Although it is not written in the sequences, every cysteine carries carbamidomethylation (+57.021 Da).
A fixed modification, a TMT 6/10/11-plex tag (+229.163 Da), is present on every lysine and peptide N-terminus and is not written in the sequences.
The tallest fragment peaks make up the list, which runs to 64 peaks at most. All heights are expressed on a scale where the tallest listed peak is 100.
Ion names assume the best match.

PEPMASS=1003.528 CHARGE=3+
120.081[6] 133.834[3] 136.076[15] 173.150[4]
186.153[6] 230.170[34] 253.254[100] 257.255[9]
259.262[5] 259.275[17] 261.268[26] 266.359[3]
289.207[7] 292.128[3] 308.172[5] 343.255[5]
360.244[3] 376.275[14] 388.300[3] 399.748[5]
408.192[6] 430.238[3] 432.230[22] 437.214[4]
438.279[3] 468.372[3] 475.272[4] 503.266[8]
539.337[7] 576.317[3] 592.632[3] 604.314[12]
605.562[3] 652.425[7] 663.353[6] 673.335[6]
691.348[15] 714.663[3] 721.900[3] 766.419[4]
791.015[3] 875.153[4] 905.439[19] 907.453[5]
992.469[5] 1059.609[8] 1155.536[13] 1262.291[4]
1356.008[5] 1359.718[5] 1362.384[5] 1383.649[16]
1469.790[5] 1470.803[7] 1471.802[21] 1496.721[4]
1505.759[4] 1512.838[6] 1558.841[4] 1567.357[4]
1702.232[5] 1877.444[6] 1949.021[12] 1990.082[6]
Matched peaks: 230.170 (intact tag), 432.230 (b2), 905.439 (b7), 1383.649 (b11), 136.076 (imm(Y)), 691.348 (b5), 376.275 (y1), 1155.536 (b9), 604.314 (b4), 1059.609 (y6), 503.266 (b3), 539.337 (y2), 289.207 (a1), 652.425 (y3), 120.081 (imm(F)), 673.335 (b5-H2O), 663.353 (a5), 1512.838 (y10), 408.192 (int(PFY)), 992.469 (b8), 475.272 (a3), 1496.721 (b12), 438.279 (int(LPAR)), 576.317 (a4)
Peptide call: SDATSVDSYIDLPAREPFYLYK (near certain)
PTMs: only the fixed ones; Explained intensity: 43%; Cleavages seen: 13 of 21; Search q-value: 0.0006; From protein: Apextrin C-terminal domain-containing protein (MGAL_10B021265, A0A8B6GA86); Protein's organism: Mytilus galloprovincialis; Neutral mass: 3007.562 Da; Stretches of unproven order: S1-D2, V6-D7, I10-D11, P13-E16, P17-Y19

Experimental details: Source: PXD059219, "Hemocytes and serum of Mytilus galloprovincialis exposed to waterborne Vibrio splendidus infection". The sample originates from Mytilus galloprovincialis. Sample conditions: run type: fraction series; material: hemocytes; tmt mix: 5 control and 5 Vibrio splendidus infected pools; fraction: high pH fraction 5. The proteins had been digested by trypsin. Acquisition was done on LTQ Orbitrap Elite.